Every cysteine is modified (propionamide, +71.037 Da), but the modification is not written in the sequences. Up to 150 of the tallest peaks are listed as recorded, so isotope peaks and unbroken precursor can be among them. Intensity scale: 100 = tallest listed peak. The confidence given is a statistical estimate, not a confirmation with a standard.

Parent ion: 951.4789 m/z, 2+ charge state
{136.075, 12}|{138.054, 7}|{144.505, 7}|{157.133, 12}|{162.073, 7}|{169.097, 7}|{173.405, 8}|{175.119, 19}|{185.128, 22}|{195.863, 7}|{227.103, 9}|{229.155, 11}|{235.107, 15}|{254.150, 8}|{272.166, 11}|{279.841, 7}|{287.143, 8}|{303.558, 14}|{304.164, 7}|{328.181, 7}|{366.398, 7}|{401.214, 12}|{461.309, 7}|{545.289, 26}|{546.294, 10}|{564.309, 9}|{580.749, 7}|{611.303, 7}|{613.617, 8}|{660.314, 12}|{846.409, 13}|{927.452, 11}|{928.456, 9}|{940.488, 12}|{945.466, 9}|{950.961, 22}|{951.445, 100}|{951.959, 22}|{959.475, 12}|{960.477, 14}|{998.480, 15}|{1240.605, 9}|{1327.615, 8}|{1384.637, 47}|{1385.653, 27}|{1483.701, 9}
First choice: AISFVGSNQAGE[+14.0157]YIFER (0.85)
Molecular formula: C86H128N22O27; Calculated monoisotopic mass: 1900.9319 Da; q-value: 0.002; Protein match: Methylmalonate-semialdehyde/malonate-semialdehyde dehydrogenase [acylating], mitochondrial (ALDH6A1, Q07536); Species: Bos taurus
Ions assigned: 136.08 (imm Y), 157.13 (a2), 175.12 (y1), 185.13 (b2), 235.11 (int. SF), 254.15 (b3-H2O), 272.17 (b3), 304.16 (y2), 401.21 (b4-H2O), 564.31 (y4), 927.45 (y7), 928.46 (y7 13C), 998.48 (y8), 1240.61 (y10), 1327.62 (y11), 1384.64 (y12), 1483.70 (y13)

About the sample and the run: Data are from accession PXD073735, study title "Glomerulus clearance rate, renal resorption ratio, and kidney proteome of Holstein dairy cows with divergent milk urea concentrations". The sample is from Bos taurus. Sample details: strain: German Holstein; material: kidney cortex and medulla; medium: total mixed ration, 15% crude protein. The digestion used trypsin. Measured on Q Exactive HF.